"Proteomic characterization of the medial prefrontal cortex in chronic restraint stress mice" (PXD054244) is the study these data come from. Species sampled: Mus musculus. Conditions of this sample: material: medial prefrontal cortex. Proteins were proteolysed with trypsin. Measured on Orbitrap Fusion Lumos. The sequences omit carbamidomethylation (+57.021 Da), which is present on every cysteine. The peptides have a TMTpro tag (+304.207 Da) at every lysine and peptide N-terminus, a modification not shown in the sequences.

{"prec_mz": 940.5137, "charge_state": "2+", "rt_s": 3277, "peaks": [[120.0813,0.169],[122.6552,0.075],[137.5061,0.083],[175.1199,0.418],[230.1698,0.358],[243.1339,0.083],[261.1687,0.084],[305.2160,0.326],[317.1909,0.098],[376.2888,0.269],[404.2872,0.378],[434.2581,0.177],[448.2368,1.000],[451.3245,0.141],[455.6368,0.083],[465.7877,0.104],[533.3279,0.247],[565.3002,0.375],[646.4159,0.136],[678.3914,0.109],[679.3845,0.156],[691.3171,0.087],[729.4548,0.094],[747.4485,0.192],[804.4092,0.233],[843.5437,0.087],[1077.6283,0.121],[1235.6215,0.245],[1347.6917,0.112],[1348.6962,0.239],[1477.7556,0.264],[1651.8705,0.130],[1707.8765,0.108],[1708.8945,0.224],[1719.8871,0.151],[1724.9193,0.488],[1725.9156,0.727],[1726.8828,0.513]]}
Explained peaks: y1 +R at 175.1199, y3 +AA at 317.1909, y4 +M at 448.2368, y6 +QD at 691.3171, y7 +L at 804.4092, y12 at 1347.6917, b1 +V at 404.2872, b2 +E at 533.3279, b3 +L at 646.4159, b4 +T at 747.4485, b4-H2O at 729.4548, a1 at 376.2888, whole tag at 305.2160
Interpretation: VELTLSELQDMAAR
Estimated confidence: confident, 99%
Calculated monoisotopic mass: 1879.0046 Da
Explained intensity: 40%
Source protein: Apoptosis-stimulating of p53 protein 1 (Ppp1r13b, Q62415)